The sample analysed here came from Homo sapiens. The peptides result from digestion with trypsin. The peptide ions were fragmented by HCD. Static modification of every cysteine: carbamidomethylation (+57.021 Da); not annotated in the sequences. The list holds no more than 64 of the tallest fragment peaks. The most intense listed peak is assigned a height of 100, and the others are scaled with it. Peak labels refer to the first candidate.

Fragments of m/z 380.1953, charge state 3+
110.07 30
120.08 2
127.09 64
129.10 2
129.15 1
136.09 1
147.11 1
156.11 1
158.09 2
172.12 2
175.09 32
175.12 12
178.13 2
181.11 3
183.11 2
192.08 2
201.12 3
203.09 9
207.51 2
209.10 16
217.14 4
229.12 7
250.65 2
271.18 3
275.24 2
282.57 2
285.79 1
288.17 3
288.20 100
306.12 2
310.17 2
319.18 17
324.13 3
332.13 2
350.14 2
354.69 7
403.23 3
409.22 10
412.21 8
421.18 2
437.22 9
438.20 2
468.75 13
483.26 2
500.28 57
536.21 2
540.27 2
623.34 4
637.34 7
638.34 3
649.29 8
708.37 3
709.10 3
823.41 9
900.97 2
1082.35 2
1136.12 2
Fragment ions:
175.12,y(1) +R
288.20,y(2) +I
403.23,y(3) +D
500.28,y(4) +P
250.65,y(4)(2+)
637.34,y(5) +H
319.18,y(5)(2+)
708.37,y(6) +A
354.69,y(6)(2+)
823.41,y(7) +D
412.21,y(7)(2+)
468.75,y(8)(2+) +L
203.09,b(2) +AM
158.09,y(1)-17
271.18,y(2)-17
483.26,y(4)-17
310.17,y(5)-18(2+)
175.09,a(2)
288.17,a(3)
181.11,internal AH-28
201.12,internal LD-28
209.10,internal AH
229.12,internal LD
324.13,internal DAH
350.14,internal HPD
421.18,internal DAHP
437.22,internal LDAH
110.07,immonium H
Shortlist:
#1 AMLDAHPDIR [0.99]
Modified residues: none
Calculated mass: 1137.5601 Da
Share of listed intensity explained: 73%
Protein's organism: Homo sapiens
Order not fixed by the main ion series: A1-M2